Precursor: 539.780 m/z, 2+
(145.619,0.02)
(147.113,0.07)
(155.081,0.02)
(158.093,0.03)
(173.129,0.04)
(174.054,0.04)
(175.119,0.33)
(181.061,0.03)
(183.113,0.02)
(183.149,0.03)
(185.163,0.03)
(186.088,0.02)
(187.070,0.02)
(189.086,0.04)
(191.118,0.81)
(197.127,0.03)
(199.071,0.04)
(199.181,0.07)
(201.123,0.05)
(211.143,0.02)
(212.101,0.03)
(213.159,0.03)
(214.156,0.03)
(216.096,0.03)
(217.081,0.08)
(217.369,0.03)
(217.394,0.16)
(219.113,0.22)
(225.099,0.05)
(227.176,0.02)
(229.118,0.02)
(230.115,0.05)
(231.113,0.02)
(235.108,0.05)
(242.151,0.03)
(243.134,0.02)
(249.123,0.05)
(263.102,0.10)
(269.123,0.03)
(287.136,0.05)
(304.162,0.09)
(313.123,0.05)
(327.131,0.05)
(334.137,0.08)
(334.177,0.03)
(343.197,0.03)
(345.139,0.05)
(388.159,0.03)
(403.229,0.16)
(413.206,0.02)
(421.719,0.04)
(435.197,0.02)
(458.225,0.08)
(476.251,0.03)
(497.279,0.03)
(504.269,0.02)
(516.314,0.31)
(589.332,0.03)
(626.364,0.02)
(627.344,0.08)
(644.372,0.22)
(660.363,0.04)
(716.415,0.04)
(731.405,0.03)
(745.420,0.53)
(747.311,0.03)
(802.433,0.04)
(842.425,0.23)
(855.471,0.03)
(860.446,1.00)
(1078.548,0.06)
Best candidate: AFDTQLVER
Reliability: secure, 99%
Modifications: none
Elemental formula: C47H75N13O16
Theoretical neutral mass: 1077.5455 Da
Backbone bonds with an ion: 7 of 8
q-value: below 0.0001
Source protein: Death-inducer obliterator 1 (DIDO1, Q9BTC0)
Residues: 1396-1404
Organism: Homo sapiens
Order taken from the database: A1-F2
Peak assignments:
  175.119 y1
  304.162 y2
  403.229 y3
  516.314 y4
  644.372 y5
  745.420 y6
  860.446 y7
  219.113 b2
  334.137 b3
  158.093 y1-NH3
  287.136 y2-NH3
  626.364 y5-H2O
  627.344 y5-NH3
  421.719 y7-H2O 2+
  191.118 a2
  1078.548 prec
  185.163 internal LV-CO
  189.086 internal DT-CO
  199.071 internal DT-H2O
  201.123 internal VE-CO
  212.101 internal TQ-H2O
  213.159 internal LV
  214.156 internal QL-CO
  217.081 internal DT
  229.118 internal VE
  230.115 internal TQ
  235.108 internal FD-CO
  242.151 internal QL
  263.102 internal FD
  327.131 internal DTQ-H2O
  343.197 internal TQL
  345.139 internal DTQ
  458.225 internal DTQL

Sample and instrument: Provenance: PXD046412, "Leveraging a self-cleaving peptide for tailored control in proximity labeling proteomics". In terms of species, the sample is from Homo sapiens. Sample conditions: material: cells; extract: streptavidin pull-down of biotinylated proteins. Proteins were cut into peptides with trypsin. The instrument was Q Exactive HF. Note that fragments of known charge are reported as if singly charged.